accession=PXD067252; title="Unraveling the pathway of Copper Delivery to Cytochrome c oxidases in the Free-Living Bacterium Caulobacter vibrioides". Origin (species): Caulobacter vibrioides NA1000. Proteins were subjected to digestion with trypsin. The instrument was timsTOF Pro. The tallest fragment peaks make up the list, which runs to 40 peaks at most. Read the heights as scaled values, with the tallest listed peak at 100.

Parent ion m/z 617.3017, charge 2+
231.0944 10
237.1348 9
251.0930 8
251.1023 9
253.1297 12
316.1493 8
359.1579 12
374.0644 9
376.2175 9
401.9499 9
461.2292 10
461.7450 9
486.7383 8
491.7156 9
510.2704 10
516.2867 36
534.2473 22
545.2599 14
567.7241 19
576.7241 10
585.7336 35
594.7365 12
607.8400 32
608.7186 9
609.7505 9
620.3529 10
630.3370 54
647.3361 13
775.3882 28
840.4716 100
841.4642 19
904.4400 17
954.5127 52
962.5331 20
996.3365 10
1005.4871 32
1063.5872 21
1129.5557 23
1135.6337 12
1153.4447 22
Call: DITEQIETER
Posterior probability: 0.90
Molecular formula: C50H84N14O22 | Calculated mass: 1232.5885 Da | Error: +0.3 ppm | Cleavages seen: 5 of 9 | Measured neutral mass: 1232.589 Da
Fragment matches: y4 = 534.2473, y5 = 647.3361, y6 = 775.3882, y7 = 904.4400, y8 = 1005.4871